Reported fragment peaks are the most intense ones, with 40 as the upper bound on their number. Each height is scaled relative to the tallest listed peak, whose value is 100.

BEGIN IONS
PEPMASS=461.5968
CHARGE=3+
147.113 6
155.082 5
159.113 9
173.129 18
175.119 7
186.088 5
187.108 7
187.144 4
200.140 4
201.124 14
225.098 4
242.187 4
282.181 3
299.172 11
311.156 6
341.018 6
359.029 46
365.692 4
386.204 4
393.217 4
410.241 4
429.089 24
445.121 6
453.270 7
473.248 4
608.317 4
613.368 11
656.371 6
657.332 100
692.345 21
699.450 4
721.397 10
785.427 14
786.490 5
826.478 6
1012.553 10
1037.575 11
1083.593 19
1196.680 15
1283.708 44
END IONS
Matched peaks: 175.12: y1, 473.25: y4, 657.33: y6, 785.43: y7, 393.22: y7^2+, 1012.55: y9, 1083.59: y10, 1196.68: y11, 1283.71: y12, 187.11: b2, 282.18: b3-18, 159.11: a2, 173.13: SL-28 internal, 186.09: AN internal, 201.12: SL internal, 242.19: LK internal, 299.17: LAN internal, 386.20: SLAN internal, 410.24: KPSP internal
Potential peptides:
- VSLANLKPSPNSR | 0.99
Mods: none; Chemical formula: C59H103N19O19; Calculated mass: 1381.7678 Da; Mass error: +0.6 ppm; Share of listed intensity explained: 60%; Bond coverage: 8 of 12; Organism: Mus musculus; Measured neutral mass: 1381.769 Da; Stretches of unproven order: N5-L6, P8-S9, P10-S12

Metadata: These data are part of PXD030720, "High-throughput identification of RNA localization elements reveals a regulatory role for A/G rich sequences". Derived from Mus musculus. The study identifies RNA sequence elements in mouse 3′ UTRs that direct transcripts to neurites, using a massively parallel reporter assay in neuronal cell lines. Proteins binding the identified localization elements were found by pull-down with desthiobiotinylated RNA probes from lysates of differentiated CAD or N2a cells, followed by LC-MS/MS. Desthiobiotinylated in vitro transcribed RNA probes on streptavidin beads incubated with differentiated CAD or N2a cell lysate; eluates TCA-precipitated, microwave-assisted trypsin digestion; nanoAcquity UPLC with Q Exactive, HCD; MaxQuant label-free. The digest was prepared with trypsin. Note that the instrument was Q Exactive HF. Fragments with a clear isotope pattern were recalculated as singly charged ions.